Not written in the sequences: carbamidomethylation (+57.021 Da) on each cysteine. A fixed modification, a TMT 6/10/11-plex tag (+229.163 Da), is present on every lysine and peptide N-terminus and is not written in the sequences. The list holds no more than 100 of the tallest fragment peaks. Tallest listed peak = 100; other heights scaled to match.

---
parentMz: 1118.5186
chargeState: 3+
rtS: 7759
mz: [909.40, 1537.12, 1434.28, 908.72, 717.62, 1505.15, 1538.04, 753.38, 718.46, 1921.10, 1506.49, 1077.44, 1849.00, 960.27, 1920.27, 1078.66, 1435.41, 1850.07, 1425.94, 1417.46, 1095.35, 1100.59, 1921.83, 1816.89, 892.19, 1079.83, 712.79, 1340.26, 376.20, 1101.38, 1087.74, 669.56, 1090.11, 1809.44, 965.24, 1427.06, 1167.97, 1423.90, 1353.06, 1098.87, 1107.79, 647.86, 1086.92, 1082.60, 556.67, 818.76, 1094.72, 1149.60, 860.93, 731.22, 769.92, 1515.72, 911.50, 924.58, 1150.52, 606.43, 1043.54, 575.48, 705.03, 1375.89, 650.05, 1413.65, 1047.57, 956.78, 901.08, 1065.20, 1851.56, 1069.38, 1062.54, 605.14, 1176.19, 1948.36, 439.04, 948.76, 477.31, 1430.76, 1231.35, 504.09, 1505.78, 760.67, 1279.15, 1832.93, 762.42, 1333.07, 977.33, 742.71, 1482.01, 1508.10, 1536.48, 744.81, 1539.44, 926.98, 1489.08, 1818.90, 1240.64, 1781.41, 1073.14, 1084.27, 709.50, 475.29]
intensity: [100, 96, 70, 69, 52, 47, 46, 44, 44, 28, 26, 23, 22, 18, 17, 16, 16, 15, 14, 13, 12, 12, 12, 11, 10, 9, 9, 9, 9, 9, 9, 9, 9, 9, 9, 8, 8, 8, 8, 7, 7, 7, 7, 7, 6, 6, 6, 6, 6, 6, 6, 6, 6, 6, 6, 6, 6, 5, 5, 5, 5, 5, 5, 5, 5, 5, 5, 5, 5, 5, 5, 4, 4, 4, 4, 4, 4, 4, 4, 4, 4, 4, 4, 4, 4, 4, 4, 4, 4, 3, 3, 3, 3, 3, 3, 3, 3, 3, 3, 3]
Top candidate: SPEMSMQEDCIPDVAPMQTDEQTQK (confidence 99%)
Modified residues: only the fixed ones
Molecular formula: C132[13C]8H227N33[15N]2O51S4
Error: +0.1 ppm
Cleavages seen: 8 of 24
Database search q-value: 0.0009
Source protein: Protein O-GlcNAcase (Oga, Q9EQQ9)
Stretches of unproven order: S1-Q7, D9-C10, P12-V14, A15-P16, M17-T23
Fragment matches: 376.20 [y1], 669.56 [y9++], 712.79 [b10++], 753.38 [y11++], 909.40 [y14++], 1149.60 [b8], 1150.52 [b8 M+1], 1167.97 [y18++], 1425.94 [b23++], 1505.78 [y11], 1816.89 [y14], 1849.00 [b14], 1850.07 [b14 M+1]

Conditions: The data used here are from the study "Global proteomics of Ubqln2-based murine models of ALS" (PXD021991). Organisms in this study: Homo sapiens and Mus musculus. Protease: trypsin. The fragmentation method was CID. Fragment tolerance: 0.5 m/z.